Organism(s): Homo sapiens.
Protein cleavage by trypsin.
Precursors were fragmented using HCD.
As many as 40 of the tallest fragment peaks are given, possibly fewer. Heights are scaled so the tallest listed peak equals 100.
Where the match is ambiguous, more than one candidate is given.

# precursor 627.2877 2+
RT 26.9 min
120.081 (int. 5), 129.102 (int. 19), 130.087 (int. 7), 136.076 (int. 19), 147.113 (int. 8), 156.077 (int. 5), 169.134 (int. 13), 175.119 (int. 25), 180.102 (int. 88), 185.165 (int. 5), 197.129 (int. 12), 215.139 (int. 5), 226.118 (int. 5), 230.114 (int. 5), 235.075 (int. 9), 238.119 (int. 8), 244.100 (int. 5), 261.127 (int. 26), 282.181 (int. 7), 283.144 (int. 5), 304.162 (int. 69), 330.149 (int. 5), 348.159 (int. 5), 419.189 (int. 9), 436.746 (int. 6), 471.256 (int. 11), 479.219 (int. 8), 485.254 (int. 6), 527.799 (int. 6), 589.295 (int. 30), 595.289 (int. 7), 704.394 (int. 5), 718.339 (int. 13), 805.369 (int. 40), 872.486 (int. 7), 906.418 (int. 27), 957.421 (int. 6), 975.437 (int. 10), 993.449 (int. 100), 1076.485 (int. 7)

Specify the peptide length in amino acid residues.
11 residues long.

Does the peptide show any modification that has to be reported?
Yes. Present: oxidation on M2.

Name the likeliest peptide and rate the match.
LM(+15.99)STSEGIDER
Confidence: 99%

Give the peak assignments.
{"y1": 175.119, "b2-CH4SO": 197.129, "internal-M(+15.99)S": 235.075, "b2": 261.127, "y2": 304.162, "b3-H2O": 330.149, "b3": 348.159, "y3": 419.189, "y5": 589.295, "prec-CH4SO++": 595.289, "y6": 718.339, "y7": 805.369, "y8": 906.418, "y9-H2O": 975.437, "y9": 993.449, "y10-CH4SO": 1076.485}

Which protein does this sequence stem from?
Unconventional myosin-XVIIIb (MYO18B, Q8IUG5), residues 1284 to 1294.

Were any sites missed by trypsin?
There are none.

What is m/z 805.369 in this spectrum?
m/z 805.369 = y7; the last 7 residues (SEGIDER), charge 1+.